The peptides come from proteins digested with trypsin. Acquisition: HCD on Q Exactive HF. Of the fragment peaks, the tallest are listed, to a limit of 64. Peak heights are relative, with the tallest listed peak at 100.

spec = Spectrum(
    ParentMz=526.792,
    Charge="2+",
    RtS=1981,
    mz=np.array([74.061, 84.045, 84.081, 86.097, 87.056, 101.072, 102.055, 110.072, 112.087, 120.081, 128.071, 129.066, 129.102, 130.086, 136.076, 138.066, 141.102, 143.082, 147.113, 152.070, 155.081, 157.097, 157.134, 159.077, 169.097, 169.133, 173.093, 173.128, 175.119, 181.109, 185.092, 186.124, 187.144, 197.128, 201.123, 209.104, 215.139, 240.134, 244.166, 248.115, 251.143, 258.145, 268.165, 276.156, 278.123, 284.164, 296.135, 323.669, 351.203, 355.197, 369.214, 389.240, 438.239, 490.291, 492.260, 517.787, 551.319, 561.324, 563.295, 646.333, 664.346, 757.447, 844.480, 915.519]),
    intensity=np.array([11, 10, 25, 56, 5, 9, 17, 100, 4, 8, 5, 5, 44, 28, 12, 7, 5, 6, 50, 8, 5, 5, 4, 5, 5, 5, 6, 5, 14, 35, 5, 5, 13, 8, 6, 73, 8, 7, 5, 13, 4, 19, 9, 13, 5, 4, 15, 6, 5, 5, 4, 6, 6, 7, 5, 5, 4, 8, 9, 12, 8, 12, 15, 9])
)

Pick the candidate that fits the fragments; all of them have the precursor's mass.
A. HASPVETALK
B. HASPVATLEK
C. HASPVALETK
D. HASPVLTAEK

Answer B: HASPVATLEK.

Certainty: confident
What each peak is:
147.113: y1 +K
276.156: y2 +E
389.240: y3 +L
490.291: y4 +T
561.324: y5 +A
757.447: y7 +PV
844.480: y8 +S
915.519: y9 +A
209.104: b2 +HA
296.135: b3 +S
492.260: b5 +PV
563.295: b6 +A
664.346: b7 +T
129.102: y1-H2O
130.086: y1-NH3
258.145: y2-H2O
278.123: b3-H2O
646.333: b7-H2O
323.669: b7-H2O^2
181.109: a2
517.787: precursor-H2O^2
155.081: internal AT-H2O
157.097: internal SP-CO
159.077: internal AS
169.133: internal PV-CO
173.093: internal AT
185.092: internal SP
187.144: internal TL-CO
197.128: internal PV
215.139: internal TL
268.165: internal PVA
284.164: internal SPV
355.197: internal ASPV
369.214: internal PVAT
74.061: imm T
84.045: imm E-H2O
84.081: imm K-NH3
86.097: imm L/I
102.055: imm E
110.072: imm H